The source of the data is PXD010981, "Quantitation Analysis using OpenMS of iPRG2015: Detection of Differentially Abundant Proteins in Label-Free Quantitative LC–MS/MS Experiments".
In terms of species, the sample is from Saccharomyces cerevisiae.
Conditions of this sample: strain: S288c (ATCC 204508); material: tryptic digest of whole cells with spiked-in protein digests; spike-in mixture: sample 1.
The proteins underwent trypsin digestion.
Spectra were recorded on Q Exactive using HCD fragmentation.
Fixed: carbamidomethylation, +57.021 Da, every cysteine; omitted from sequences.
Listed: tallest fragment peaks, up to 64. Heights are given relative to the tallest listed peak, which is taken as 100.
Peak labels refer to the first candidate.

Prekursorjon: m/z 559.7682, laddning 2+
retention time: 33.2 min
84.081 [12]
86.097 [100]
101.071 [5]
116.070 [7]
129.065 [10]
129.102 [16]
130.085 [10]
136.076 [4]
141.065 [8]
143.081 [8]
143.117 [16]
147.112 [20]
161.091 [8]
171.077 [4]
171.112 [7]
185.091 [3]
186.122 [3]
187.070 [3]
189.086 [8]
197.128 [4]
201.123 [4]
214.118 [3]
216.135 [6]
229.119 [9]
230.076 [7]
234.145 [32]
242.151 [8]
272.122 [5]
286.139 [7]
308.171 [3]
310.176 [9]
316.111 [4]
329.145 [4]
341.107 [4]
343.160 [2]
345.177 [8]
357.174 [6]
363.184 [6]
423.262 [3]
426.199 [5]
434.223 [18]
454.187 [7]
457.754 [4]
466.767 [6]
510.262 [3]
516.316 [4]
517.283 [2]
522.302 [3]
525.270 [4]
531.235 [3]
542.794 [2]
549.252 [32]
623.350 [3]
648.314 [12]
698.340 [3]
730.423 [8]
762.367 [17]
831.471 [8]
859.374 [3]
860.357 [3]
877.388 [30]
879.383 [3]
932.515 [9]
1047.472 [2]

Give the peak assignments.
- 147.112: y1 +K
- 234.145: y2 +S
- 363.184: y3 +E
- 434.223: y4 +A
- 549.252: y5 +D
- 648.314: y6 +V
- 762.367: y7 +N
- 877.388: y8 +D
- 129.065: b2 +AG
- 242.151: b3 +L
- 357.174: b4 +D
- 129.102: y1-H2O
- 130.085: y1-NH3
- 216.135: y2-H2O
- 345.177: y3-H2O
- 531.235: y5-H2O
- 859.374: y8-H2O
- 860.357: y8-NH3
- 454.187: b5-NH3
- 101.071: a2
- 143.117: int GL-CO
- 171.112: int GL
- 186.122: int NV-CO
- 187.070: int DA
- 201.123: int LD-CO
- 214.118: int NV
- 229.119: int LD
- 230.076: int DN
- 286.139: int GLD
- 316.111: int DAE
- 329.145: int DNV
- 343.160: int LDN
- 84.081: imm. K-NH3
- 86.097: imm. L/I

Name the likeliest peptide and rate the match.
AGLDNVDAESK, probability 99%

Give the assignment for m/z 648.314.
m/z 648.314 is labelled y6, which refers to the last 6 residues (VDAESK), charge 1+.

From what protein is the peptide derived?
Eukaryotic translation initiation factor 2 subunit beta (SUI3, P09064), residues 103 to 113.